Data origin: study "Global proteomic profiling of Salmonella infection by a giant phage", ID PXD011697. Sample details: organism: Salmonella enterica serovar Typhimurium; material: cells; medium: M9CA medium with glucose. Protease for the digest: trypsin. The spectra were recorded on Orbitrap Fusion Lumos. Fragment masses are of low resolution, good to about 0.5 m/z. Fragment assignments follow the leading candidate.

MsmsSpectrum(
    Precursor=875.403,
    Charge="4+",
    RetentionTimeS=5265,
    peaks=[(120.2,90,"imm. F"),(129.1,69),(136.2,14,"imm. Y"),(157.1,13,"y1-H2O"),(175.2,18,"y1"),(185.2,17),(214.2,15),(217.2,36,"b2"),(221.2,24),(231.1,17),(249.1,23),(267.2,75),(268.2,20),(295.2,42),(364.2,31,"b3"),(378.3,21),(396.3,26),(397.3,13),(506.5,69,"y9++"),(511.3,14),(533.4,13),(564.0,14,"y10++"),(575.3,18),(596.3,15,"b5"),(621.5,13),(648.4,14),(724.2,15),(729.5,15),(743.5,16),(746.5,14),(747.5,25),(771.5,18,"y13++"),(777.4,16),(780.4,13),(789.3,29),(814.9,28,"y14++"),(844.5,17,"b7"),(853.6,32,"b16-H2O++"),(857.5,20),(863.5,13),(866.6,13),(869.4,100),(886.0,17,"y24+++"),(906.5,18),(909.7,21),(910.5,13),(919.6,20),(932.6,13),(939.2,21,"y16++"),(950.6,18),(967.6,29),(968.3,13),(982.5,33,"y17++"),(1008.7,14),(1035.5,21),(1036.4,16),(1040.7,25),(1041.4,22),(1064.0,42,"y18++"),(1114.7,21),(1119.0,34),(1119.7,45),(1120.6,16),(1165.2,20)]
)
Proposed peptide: SEFMTM[Oxidation]TSGTGLLYSTFSHYDDIRPGEVGQR [weak, 60%]; SEFM[Oxidation]TMTSGTGLLYSTFSHYDDIRPGEVGQR [weak, 40%]
Too few site-determining ions to place the modification firmly.
Neutral mass: 3497.583 Da